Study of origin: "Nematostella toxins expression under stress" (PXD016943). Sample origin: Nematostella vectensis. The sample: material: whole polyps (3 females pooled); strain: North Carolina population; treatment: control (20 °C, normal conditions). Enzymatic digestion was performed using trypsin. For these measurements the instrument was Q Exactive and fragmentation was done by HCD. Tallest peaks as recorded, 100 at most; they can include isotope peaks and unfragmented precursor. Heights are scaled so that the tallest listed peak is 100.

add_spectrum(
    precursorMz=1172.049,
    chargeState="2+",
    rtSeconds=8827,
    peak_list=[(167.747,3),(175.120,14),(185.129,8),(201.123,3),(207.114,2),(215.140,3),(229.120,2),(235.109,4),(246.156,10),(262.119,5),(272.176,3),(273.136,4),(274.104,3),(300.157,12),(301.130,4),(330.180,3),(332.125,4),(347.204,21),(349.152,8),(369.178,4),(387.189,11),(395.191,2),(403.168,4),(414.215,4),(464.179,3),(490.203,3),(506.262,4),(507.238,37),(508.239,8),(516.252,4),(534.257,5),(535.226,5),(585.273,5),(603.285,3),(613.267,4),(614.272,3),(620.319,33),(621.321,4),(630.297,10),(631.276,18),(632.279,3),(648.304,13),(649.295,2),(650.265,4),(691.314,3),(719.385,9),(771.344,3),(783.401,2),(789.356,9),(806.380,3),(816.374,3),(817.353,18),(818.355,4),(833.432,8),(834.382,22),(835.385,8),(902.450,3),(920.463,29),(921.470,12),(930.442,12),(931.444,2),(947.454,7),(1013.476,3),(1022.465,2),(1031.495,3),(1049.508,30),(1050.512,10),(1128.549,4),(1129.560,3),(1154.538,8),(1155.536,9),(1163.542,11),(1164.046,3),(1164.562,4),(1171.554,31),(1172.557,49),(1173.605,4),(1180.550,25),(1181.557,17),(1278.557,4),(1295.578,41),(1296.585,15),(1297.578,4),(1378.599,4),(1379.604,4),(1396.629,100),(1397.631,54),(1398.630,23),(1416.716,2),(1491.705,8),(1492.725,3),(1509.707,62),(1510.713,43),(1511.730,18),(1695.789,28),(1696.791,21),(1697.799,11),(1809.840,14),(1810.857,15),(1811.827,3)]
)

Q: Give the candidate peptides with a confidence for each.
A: LADSFNWLTDMESNVLC[Carbamidomethyl]TAR - very high

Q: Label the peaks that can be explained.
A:
  175.120 y1
  185.129 b2
  207.114 internal SF-CO
  215.140 internal LT
  235.109 internal SF
  246.156 y2
  262.119 internal FN
  273.136 internal NW-CO
  274.104 internal ADS
  300.157 b3
  301.130 internal NW
  330.180 y3-NH3
  347.204 y3
  349.152 internal SFN
  369.178 b4-H2O
  387.189 b4
  414.215 internal NWL
  464.179 internal DSFN
  490.203 y4-NH3
  506.262 a5
  507.238 y4
  508.239 y4 isotope
  516.252 b5-H2O
  534.257 b5
  603.285 y5-NH3
  620.319 y5
  621.321 y5 isotope
  630.297 b6-H2O
  631.276 b6-NH3
  632.279 b6-NH3 isotope
  648.304 b6
  719.385 y6
  816.374 b7-H2O
  817.353 b7-NH3
  818.355 b7-NH3 isotope
  833.432 y7
  834.382 b7
  835.385 b7 isotope
  902.450 y8-H2O
  920.463 y8
  921.470 y8 isotope
  930.442 b8-NH3
  931.444 b8-NH3 isotope
  947.454 b8
  1013.476 y17-H2O^2
  1022.465 y17^2
  1031.495 b9-NH3
  1049.508 y9
  1050.512 y9 isotope
  1163.542 b10
  1180.550 y10
  1181.557 y10 isotope
  1278.557 y11-NH3
  1295.578 y11
  1296.585 y11 isotope
  1297.578 y11 2nd isotope
  1378.599 y12-H2O
  1379.604 y12-NH3
  1396.629 y12
  1397.631 y12 isotope
  1398.630 y12 2nd isotope
  1491.705 y13-H2O
  1509.707 y13
  1510.713 y13 isotope
  1695.789 y14
  1696.791 y14 isotope
  1697.799 y14 2nd isotope
  1809.840 y15
  1810.857 y15 isotope

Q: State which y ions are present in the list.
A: y1, y2, y3, y4, y5, y6, y7, y8, y9, y10, y11, y12, y13, y14, y15 and y17.

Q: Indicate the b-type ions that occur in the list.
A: b2, b3, b4, b5, b6, b7, b8 and b10.